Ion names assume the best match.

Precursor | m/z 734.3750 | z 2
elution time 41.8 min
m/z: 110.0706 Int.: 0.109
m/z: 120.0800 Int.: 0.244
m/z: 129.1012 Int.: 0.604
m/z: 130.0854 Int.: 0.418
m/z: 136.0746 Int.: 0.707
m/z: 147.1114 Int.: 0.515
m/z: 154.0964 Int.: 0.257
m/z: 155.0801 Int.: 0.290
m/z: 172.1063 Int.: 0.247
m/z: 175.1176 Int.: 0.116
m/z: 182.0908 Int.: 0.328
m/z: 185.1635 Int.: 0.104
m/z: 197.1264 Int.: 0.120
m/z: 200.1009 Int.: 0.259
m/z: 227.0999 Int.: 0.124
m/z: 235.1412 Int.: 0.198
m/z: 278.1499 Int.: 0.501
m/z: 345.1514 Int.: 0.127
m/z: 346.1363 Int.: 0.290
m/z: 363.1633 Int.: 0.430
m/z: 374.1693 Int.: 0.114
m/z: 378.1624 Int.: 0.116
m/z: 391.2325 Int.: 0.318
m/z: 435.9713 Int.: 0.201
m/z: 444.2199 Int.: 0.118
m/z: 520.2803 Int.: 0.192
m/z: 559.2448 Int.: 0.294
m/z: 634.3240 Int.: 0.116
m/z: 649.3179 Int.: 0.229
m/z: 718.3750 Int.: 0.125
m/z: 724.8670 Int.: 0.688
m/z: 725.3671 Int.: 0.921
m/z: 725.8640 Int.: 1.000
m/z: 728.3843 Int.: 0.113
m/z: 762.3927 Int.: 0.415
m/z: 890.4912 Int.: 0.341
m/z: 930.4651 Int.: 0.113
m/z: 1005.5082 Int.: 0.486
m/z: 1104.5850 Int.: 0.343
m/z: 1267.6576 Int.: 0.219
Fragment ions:
147.1114: y1+ +K
278.1499: y2+ +M
391.2325: y3+ +L
520.2803: y4+ +E
649.3179: y5+ +E
762.3927: y6+ +L
890.4912: y7+ +K
1005.5082: y8+ +D
1104.5850: y9+ +V
1267.6576: y10+ +Y
634.3240: y10++
200.1009: b2+ +QA
363.1633: b3+ +Y
129.1012: y1-H2O+
130.0854: y1-NH3+
182.0908: b2-H2O+
345.1514: b3-H2O+
346.1363: b3-NH3+
444.2199: b4-H2O+
559.2448: b5-H2O+
172.1063: a2+
724.8670: p-H2O++
725.3671: p-NH3++
374.1693: internal-ELM
378.1624: internal-YVD
136.0746: Imm-Y
725.8640: p-NH3++ isotope
Call: QAYVDKLEELMK isolated at M+1
How sure: 90%
Mods: none
Molecular formula: C65H107N15O21S
Source protein: Heat shock protein 105 kDa (HSPH1, Q92598)
Organism: Homo sapiens
Stretches of unproven order: Q1-A2

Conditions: The specimen is from Homo sapiens. Enzyme: trypsin. MS2 fragmentation method: HCD.